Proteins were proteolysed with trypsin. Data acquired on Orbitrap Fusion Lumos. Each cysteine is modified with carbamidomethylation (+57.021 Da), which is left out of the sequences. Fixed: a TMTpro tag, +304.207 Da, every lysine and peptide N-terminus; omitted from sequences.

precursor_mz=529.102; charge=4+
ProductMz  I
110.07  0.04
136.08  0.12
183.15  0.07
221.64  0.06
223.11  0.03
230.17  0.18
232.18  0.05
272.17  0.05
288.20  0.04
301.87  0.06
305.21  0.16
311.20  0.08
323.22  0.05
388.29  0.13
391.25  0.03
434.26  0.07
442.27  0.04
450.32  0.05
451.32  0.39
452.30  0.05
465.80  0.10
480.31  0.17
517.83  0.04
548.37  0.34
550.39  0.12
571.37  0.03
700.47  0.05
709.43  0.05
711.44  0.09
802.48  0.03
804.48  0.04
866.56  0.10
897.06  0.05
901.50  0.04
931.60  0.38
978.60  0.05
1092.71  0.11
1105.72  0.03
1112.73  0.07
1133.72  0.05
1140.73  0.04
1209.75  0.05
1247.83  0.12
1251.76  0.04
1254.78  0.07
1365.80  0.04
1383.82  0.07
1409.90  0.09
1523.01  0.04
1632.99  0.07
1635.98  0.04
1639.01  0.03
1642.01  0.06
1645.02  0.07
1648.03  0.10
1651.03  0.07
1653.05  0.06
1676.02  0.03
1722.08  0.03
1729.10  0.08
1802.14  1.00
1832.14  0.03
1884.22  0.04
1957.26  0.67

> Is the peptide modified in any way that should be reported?
No reportable modification.

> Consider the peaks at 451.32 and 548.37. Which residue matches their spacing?
Gap 97.05: proline (P), residue mass 97.05.

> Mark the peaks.
y1 at 451.32, y2 at 548.37, y6 at 1247.83, b1 at 434.26, b2 at 866.56, b4^2+ at 517.83, b5 at 1133.72, a5 at 1105.72, tag ion at 305.21

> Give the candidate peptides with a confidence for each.
  EKPAVKPK	99%

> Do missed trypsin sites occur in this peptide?
Zero missed sites.

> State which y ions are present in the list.
y1, y2 and y6.

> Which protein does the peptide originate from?
KRR1 small subunit processome component homolog (Krr1, Q8BGA5), residues 325 to 332.

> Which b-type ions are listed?
b1, b2, b4 and b5.